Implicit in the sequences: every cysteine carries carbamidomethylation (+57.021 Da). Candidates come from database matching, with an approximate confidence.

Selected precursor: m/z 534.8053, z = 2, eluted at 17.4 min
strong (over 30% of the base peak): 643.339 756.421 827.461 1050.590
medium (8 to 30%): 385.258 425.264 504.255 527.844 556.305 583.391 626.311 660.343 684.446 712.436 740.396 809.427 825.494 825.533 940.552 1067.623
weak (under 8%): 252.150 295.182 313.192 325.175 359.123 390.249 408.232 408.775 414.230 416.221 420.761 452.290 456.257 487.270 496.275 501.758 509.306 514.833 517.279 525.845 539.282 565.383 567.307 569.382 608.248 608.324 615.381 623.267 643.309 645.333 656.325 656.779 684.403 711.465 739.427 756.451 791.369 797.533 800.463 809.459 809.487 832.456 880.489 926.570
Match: QLAISMLHR, firm
Chemical formula: C46H81N15O12S
Theoretical neutral mass: 1067.5910 Da
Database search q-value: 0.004
Neutral mass: 1067.596 Da
Order not fixed by the main ion series: L7-R9
Interpreted peaks: 425.264 y3 +LHR | 556.305 y4 +M | 643.339 y5 +S | 756.421 y6 +I | 827.461 y7 +A | 414.230 y7^2 | 940.552 y8 +L | 313.192 b3 +QLA | 408.232 y3-NH3 | 539.282 y4-NH3 | 626.311 y5-NH3 | 809.459 y7-H2O | 295.182 b3-H2O | 496.275 b5-NH3 | 739.427 b7-H2O | 740.396 b7-NH3

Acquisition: Digestion of the proteins employed trypsin. Acquired on timsTOF Pro.